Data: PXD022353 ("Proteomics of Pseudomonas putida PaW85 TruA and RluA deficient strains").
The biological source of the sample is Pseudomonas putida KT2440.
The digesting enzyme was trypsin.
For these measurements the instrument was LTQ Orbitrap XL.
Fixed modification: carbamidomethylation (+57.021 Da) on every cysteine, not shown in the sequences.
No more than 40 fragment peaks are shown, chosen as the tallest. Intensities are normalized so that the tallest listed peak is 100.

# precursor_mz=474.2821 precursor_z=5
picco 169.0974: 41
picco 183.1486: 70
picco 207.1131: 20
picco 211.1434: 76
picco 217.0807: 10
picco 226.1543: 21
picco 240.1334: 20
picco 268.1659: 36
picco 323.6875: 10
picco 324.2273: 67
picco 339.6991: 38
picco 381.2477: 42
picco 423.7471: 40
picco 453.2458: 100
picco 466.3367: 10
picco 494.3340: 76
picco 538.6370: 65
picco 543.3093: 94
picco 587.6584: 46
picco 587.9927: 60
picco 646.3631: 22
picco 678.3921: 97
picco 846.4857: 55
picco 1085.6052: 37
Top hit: VAPLLLFSELAKPAAPAPKPSLH
Certainty: probable, 90%
PTMs: none
Elemental formula: C113H183N27O28
Mass error: +0.6 ppm
Share of listed intensity explained: 95%
Bond coverage: 9 of 22
From protein: UPF0149 protein PP_5201 (PP_5201, Q88CI0)
Residues: 162-184
Residues whose order the peaks leave open: V1-P3, S8-K12, P13-A15, P16-A17, P18-K19, P20-H23
Explained peaks:
AP internal 169.0974
PL-CO internal 183.1486
PL internal 211.1434
SE internal 217.0807
KP internal 226.1543
PAA internal 240.1334
b(3) 268.1659
PLL internal 324.2273
y(6)^2+ 339.6991
b(4) 381.2477
y(8)^2+ 423.7471
y(4) 453.2458
a(5) 466.3367
b(5) 494.3340
y(16)^3+ 538.6370
y(11)^2+ 543.3093
y(17)^3+ 587.6584
y(17)^3+ M+1 587.9927
y(6) 678.3921
y(8) 846.4857
y(11) 1085.6052